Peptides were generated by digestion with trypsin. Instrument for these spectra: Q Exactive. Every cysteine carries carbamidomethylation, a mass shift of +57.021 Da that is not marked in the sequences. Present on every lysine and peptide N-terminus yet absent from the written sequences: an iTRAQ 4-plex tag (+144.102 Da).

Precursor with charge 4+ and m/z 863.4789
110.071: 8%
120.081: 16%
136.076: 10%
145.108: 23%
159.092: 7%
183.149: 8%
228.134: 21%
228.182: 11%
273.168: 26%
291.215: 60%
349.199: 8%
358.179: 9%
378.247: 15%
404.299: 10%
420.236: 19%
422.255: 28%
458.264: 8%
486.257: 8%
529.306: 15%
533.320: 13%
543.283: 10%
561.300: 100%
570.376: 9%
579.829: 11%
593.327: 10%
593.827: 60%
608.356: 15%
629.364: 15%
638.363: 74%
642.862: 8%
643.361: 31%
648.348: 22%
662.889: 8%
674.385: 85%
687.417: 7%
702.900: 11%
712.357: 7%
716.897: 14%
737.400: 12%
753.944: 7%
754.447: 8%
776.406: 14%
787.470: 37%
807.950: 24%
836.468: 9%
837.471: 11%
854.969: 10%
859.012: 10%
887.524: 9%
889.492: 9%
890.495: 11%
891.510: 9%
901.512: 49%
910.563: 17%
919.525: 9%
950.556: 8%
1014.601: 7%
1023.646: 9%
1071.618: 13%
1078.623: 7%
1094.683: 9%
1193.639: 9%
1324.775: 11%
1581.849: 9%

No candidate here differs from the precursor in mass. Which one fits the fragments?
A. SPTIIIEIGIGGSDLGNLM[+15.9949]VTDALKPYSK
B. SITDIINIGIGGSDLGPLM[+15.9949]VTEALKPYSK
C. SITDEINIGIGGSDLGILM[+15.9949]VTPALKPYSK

SITDIINIGIGGSDLGPLM[+15.9949]VTEALKPYSK, choice B.

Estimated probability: 0.99
What each peak is: 561.30: b4; 674.39: b5; 638.36: y4; 291.22: y1; 901.51: b7; 787.47: b6; 145.11: intact tag; 228.13: IN internal; 910.56: y5; 378.25: y2; 1071.62: b9; 533.32: KPY internal; 737.40: y18^3; 1324.78: y9; 136.08: imm Y; 887.52: y14-CH4SO^2; 358.18: PLM[+15.9949] internal; 1094.68: y7; 1023.65: y6; 919.53: y14^2; 662.89: y9^2; 1014.60: b8